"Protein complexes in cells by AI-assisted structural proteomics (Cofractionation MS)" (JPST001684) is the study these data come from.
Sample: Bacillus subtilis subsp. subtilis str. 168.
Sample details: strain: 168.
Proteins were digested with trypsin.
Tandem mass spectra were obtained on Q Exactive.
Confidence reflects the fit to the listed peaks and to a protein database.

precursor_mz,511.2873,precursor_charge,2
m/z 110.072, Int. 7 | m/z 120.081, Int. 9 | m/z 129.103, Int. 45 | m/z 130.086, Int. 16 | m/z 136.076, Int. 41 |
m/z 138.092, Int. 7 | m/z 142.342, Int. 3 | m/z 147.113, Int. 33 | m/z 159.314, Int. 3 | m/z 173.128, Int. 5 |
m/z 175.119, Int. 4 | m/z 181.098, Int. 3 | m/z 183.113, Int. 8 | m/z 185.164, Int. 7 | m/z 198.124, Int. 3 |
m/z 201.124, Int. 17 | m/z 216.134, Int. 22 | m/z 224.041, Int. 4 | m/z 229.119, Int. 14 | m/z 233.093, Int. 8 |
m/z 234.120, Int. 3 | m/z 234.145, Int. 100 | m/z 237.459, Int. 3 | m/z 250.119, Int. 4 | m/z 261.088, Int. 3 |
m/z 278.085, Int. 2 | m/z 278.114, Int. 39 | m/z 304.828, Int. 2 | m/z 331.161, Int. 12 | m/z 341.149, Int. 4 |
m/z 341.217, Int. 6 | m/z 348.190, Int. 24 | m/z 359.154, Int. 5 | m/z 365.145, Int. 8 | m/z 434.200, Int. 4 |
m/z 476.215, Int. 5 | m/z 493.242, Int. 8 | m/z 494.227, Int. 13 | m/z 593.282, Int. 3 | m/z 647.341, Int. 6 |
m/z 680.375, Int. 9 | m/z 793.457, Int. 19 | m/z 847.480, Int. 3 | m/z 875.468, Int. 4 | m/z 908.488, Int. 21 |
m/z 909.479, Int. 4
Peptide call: LDLTRFEK (0.95)
Chemical formula: C46H76N12O14 | Calculated monoisotopic mass: 1020.5604 Da | Error: -0.3 ppm | Matched intensity: 33% | Bond coverage: 4 of 7
Peak labels: F immonium at 120.08; y1-H2O+ at 129.10; y1-NH3+ at 130.09; y1+ at 147.11; a2+ at 201.12; b2+ at 229.12; y5+ at 680.38; y6+ at 793.46; b7+ at 875.47; y7+ at 908.49